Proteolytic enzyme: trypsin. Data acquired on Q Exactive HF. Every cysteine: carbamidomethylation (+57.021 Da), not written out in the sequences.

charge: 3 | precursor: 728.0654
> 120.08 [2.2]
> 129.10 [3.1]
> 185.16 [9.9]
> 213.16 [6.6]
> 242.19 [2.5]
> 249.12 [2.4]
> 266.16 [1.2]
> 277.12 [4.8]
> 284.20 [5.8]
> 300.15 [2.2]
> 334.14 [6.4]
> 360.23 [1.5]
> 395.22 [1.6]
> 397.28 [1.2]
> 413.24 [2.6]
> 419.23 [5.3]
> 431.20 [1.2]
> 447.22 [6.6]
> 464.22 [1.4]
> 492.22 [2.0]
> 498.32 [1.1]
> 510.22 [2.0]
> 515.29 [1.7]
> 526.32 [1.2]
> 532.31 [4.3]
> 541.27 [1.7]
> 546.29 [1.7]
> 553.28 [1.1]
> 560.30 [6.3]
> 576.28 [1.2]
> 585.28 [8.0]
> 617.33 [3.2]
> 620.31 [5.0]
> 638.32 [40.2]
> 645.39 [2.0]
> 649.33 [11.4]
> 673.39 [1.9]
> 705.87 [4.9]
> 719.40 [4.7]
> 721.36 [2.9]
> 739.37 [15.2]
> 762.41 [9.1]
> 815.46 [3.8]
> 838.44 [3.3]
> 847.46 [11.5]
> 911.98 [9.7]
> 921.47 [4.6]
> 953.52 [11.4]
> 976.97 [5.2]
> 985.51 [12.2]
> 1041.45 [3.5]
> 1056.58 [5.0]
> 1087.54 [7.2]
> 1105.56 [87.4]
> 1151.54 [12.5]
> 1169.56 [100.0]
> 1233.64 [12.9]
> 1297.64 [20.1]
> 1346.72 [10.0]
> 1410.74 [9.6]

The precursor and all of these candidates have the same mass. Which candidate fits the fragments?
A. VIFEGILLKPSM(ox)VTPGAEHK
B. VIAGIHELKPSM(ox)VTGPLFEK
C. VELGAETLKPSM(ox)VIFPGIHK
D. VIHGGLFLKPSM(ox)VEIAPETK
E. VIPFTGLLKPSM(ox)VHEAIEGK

Chosen: A (VIFEGILLKPSM(ox)VTPGAEHK).

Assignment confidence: very high
Fragment ions: 120.08 -> Imm-F; 129.10 -> y1-H2O; 185.16 -> a2; 213.16 -> b2; 242.19 -> internal LK; 249.12 -> internal FE-CO; 266.16 -> y2-H2O; 277.12 -> internal FE; 284.20 -> internal GIL; 300.15 -> internal EGI; 334.14 -> internal FEG; 360.23 -> b3; 397.28 -> internal GILL; 431.20 -> internal PSM(ox)V; 447.22 -> internal IFEG; 492.22 -> internal PGAEH; 541.27 -> y5; 546.29 -> b5; 576.28 -> y11-H2O++; 585.28 -> y11++; 617.33 -> y12-CH4SO++; 620.31 -> y6-H2O; 638.32 -> y6; 649.33 -> y12++; 705.87 -> y13++; 721.36 -> y7-H2O; 739.37 -> y7; 762.41 -> y14++; 838.44 -> y8; 847.46 -> y16++; 911.98 -> y17++; 921.47 -> y9-CH4SO; 953.52 -> y18-CH4SO++; 985.51 -> y18++; 1105.56 -> y11-CH4SO; 1151.54 -> y11-H2O; 1169.56 -> y11; 1297.64 -> y12; 1410.74 -> y13